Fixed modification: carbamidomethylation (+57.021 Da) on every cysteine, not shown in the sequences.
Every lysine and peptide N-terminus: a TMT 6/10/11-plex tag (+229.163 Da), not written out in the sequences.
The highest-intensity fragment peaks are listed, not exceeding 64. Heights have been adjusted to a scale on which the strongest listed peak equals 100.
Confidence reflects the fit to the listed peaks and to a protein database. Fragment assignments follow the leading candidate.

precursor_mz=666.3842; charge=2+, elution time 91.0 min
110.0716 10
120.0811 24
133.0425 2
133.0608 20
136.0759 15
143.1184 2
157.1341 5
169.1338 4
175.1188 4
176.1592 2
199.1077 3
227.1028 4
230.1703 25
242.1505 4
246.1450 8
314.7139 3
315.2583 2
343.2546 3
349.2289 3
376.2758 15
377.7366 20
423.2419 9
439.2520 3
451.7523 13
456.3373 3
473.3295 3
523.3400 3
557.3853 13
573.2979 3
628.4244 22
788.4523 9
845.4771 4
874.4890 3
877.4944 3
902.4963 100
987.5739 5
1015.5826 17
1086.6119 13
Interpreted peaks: 133.0608 (y1), 246.1450 (y2), 343.2546 (b1), 557.3853 (b3), 628.4244 (b4), 788.4523 (b5), 845.4771 (b6), 902.4963 (b7), 1015.5826 (b8), 1086.6119 (b9), 315.2583 (a1), 242.1505 (internal GIA), 133.0425 (immonium C(cam)), 230.1703 (cleaved tag)
Best hit: LTLACGGIALN
How sure: 99%
Theoretical neutral mass: 1330.7482 Da | Mass error: +4.3 ppm | Measured neutral mass: 1330.754 Da | Termini: one end was not made by the enzyme | Order not fixed by the main ion series: T2-L3

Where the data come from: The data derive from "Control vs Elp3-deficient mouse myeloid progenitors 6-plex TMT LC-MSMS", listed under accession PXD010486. The sample was obtained from Mus musculus. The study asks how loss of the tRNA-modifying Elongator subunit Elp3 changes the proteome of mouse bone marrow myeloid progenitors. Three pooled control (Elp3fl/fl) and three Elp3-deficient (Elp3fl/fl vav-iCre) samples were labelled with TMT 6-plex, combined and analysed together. Experimental condition: material: bone marrow myeloid progenitor cells (Lineage- Sca1- Kit+); genotypes mixed: control (Elp3 floxed) and Elp3-deficient (Elp3 floxed vav-iCre), 3 each. Digestion of the proteins employed trypsin. MS instrument: Q Exactive.